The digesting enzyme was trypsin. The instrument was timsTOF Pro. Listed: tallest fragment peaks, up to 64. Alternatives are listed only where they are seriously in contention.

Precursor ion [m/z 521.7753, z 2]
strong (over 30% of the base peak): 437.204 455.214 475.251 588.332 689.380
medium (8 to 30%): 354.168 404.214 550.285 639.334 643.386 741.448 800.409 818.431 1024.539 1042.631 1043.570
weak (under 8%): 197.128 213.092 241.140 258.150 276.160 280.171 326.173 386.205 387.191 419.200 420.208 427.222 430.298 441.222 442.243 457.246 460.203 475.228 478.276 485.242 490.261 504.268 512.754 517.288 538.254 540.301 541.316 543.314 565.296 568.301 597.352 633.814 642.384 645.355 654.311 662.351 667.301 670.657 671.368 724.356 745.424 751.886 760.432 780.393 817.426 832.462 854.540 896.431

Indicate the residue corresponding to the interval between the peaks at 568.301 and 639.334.
Delta = 71.033; match: alanine (A) (residue mass 71.037).

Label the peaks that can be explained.
276.160: y2 +EK | 404.214: y3 +Q | 475.251: y4 +A | 588.332: y5 +L | 689.380: y6 +T | 818.431: y7 +E | 354.168: b3 +(-17.03)-QLE | 455.214: b4 +T | 568.301: b5 +L | 639.334: b6 +A | 896.431: b8 +QE | 258.150: y2-18 | 386.205: y3-18 | 387.191: y3-17 | 457.246: y4-18 | 671.368: y6-18 | 800.409: y7-18 | 437.204: b4-18 | 550.285: b5-18 | 197.128: a2 | 326.173: a3 | 427.222: a4 | 540.301: a5

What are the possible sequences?
(-17.03)-QLETLAQEK, very high, 99%
Probable co-eluting peptide: SVIVVGPELK [z=2] - 543.314: y5 | 642.384: y6 | 741.448: y7 | 854.540: y8